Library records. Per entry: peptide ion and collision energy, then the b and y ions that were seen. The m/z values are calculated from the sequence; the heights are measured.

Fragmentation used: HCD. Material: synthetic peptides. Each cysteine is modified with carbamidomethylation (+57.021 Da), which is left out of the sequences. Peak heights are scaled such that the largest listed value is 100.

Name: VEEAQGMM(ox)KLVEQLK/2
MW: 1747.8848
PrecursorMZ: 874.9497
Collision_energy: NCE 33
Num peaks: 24
147.113 39 y(1)
229.118 100 b(2)
260.197 42 y(2)
358.161 64 b(3)
388.255 21 y(3)
429.198 32 b(4)
510.728 4 b(9)++
517.298 49 y(4)
557.257 10 b(5)
567.270 3 b(10)++
596.825 8 y(10)++
614.278 8 b(6)
616.366 30 y(5)
696.373 8 y(12)++
745.319 4 b(7)
760.894 15 y(13)++
825.415 5 y(14)++
857.545 19 y(7)
1004.581 8 y(8)
1133.533 12 b(10)
1192.643 31 y(10)
1232.601 8 b(11)
1320.701 3 y(11)
1391.739 3 y(12)

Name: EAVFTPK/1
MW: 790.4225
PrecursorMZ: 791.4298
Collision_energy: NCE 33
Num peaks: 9
147.113 13 y(1)
201.087 32 b(2)
244.166 100 y(2)
300.155 44 b(3)
345.213 32 y(3)
447.224 14 b(4)
492.282 13 y(4)
548.271 10 b(5)
591.350 4 y(5)

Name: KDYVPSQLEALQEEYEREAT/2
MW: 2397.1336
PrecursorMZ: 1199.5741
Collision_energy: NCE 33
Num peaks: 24
244.129 98 b(2)
407.193 46 b(3)
476.246 21 y(4)
506.261 100 b(4)
603.314 5 b(5)
605.289 8 y(5)
690.346 4 b(6)
768.352 21 y(6)
818.404 7 b(7)
897.395 17 y(7)
931.488 8 b(8)
946.947 18 y(16)++
996.481 6 y(17)++
1026.438 18 y(8)
1060.531 6 b(9)
1104.526 2 b(18)++
1131.568 5 b(10)
1140.045 4 b(19)++
1154.496 23 y(9)
1244.652 3 b(11)
1267.580 15 y(10)
1338.617 20 y(11)
1467.660 9 y(12)
1580.744 1 y(13)

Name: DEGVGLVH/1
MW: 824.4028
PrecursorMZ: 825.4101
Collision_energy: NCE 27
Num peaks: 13
156.077 92 y(1)
245.077 5 b(2)
255.145 100 y(2)
302.098 18 b(3)
368.229 18 y(3)
401.167 14 b(4)
425.251 64 y(4)
458.188 29 b(5)
524.319 11 y(5)
571.272 87 b(6)
581.341 43 y(6)
670.341 57 b(7)
710.383 27 y(7)

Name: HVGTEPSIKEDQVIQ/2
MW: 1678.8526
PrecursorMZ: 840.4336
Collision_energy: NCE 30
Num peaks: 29
147.076 33 y(1)
237.135 100 b(2)
260.160 33 y(2)
294.156 10 b(3)
359.229 2 y(3)
395.204 10 b(4)
487.287 2 y(4)
524.246 67 b(5)
539.780 4 b(10)++
597.293 12 b(11)++
621.299 2 b(6)
661.323 17 b(12)++
708.331 12 b(7)
710.857 44 b(13)++
731.357 2 y(6)
767.399 42 b(14)++
821.415 52 b(8)
859.452 12 y(7)
949.510 15 b(9)
1078.553 8 b(10)
1156.621 23 y(10)
1193.580 12 b(11)
1285.663 4 y(11)
1321.638 10 b(12)
1386.711 2 y(12)
1420.707 15 b(13)
1443.733 29 y(13)
1533.791 4 b(14)
1542.801 4 y(14)

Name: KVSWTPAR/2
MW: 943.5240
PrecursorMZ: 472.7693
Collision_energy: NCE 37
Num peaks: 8
175.119 12 y(1)
228.171 5 b(2)
315.203 1 b(3)
343.209 12 y(3)
444.257 11 y(4)
630.336 13 y(5)
717.368 100 y(6)
816.436 37 y(7)

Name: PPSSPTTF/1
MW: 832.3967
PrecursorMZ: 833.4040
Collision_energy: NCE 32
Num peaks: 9
195.113 13 b(2)
267.134 25 y(2)
282.145 51 b(3)
369.177 100 b(4)
465.234 77 y(4)
552.266 27 y(5)
567.277 22 b(6)
668.325 23 b(7)
736.351 54 y(7)

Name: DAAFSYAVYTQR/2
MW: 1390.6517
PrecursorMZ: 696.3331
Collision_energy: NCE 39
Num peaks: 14
175.119 31 y(1)
187.071 100 b(2)
258.108 47 b(3)
303.178 6 y(2)
404.225 14 y(3)
405.177 3 b(4)
492.209 1 b(5)
567.289 30 y(4)
666.357 29 y(5)
737.394 44 y(6)
900.457 32 y(7)
987.489 55 y(8)
1134.558 16 y(9)
1205.595 3 y(10)

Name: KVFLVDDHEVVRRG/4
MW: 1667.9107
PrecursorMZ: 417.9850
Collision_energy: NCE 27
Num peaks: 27
228.171 4 b(2)
284.831 21 y(7)+++
293.693 5 y(5)++
294.199 2 b(5)++
323.174 45 y(8)+++
358.214 26 y(6)++
361.516 9 y(9)+++
361.854 4 b(9)+++
375.239 9 b(3)
394.539 8 y(10)+++
394.877 5 b(10)+++
409.226 10 b(7)++
426.744 79 y(7)++
432.234 8 y(11)+++
481.256 13 y(12)+++
484.257 38 y(8)++
488.323 22 b(4)
514.279 4 y(13)+++
541.771 100 y(9)++
542.277 52 b(9)++
586.378 1 y(5)
587.392 3 b(5)
591.305 94 y(10)++
591.811 59 b(10)++
647.847 57 y(11)++
702.419 3 b(6)
721.381 17 y(12)++